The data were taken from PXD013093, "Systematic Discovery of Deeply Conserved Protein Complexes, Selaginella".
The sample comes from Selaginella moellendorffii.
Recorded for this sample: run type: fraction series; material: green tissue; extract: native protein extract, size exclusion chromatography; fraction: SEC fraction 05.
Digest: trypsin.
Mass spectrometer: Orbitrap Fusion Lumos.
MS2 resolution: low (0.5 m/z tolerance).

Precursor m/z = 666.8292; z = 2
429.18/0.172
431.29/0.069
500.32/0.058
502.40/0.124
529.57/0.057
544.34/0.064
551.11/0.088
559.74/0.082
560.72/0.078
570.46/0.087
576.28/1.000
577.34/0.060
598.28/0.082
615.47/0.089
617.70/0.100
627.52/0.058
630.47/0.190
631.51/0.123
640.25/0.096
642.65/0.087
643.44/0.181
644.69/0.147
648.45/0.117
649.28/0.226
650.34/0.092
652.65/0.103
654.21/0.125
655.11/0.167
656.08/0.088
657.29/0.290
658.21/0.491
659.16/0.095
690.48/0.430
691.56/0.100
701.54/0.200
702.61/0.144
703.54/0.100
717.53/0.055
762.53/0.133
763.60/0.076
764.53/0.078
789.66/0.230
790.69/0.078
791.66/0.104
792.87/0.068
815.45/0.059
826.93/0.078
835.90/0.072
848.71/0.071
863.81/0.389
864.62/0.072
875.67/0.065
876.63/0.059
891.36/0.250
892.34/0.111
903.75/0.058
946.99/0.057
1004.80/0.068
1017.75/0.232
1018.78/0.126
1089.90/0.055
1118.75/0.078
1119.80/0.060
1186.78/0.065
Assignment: WEDLVGEM[Oxidation]PLK
Match probability: 98%
Modified residues: oxidation on M8; Precursor mass error: +0.5 ppm; Intensity explained: 25%; Stretches of unproven order: W1-E2, G6-L10
Annotation: precursor-H2O++ at 658.21, y6+ at 690.48, y9+ at 1017.75, y7+ at 789.66, b5+ at 643.44, y9+ M+1 at 1018.78, y6+ M+1 at 691.56, y5-H2O+ or a5+ at 615.47, y7+ M+1 at 790.69, b3+ at 431.29, b10+ at 1186.78, b4+ at 544.34